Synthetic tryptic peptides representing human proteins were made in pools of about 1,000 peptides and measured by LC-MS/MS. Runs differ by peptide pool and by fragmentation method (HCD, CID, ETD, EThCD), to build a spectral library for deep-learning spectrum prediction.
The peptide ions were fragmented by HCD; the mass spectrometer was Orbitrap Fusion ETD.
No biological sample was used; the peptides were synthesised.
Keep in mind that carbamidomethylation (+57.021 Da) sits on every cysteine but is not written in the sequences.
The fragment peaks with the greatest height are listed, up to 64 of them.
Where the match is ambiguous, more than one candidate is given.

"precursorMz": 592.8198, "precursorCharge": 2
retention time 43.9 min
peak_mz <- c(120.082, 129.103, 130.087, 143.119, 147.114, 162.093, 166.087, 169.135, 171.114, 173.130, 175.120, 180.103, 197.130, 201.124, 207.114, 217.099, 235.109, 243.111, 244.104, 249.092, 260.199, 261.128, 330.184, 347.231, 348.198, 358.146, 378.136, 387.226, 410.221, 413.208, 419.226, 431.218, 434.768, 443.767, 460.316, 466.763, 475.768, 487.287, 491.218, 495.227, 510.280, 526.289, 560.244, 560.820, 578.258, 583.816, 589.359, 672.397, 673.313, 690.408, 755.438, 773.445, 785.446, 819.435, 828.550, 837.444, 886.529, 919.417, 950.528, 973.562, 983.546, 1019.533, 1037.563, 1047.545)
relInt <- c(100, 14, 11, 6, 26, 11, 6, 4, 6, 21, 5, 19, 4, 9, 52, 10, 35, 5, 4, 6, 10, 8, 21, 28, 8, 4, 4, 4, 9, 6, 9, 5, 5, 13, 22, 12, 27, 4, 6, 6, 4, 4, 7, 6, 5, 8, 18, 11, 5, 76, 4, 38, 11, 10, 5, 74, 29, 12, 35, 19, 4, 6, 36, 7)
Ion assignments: 147.114 = y1, 260.199 = y2, 347.231 = y3, 460.316 = y4, 589.359 = y5, 690.408 = y6, 837.444 = y7, 419.226 = y7 2+, 950.528 = y8, 475.768 = y8 2+, 1037.563 = y9, 235.109 = b2, 348.198 = b3, 495.227 = b4, 129.103 = y1-H2O, 130.087 = y1-NH3, 672.397 = y6-H2O, 773.445 = y7-CH4SO, 819.435 = y7-H2O, 387.226 = y7-CH4SO 2+, 410.221 = y7-H2O 2+, 886.529 = y8-CH4SO, 443.767 = y8-CH4SO 2+, 466.763 = y8-H2O 2+, 973.562 = y9-CH4SO, 510.280 = y9-H2O 2+, 217.099 = b2-H2O, 330.184 = b3-H2O, 207.114 = a2, 560.820 = p-CH4SO 2+, 583.816 = p-H2O 2+, 173.130 = SL-CO internal, 201.124 = SL internal, 249.092 = M(ox)T internal, 261.128 = LM(ox) internal, 378.136 = M(ox)TE internal, 431.218 = TELS internal, 491.218 = LM(ox)TE internal, 120.082 = immonium F
Proposed peptide: FSLM(ox)TELSIK
Conf.: 0.99
Competing matches: -
PTMs: oxidation on M4
Molecular formula: C53H89N11O17S
Matched intensity: 84%
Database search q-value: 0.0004
Specificity: one end was not made by the enzyme
Order not fixed by the main ion series: none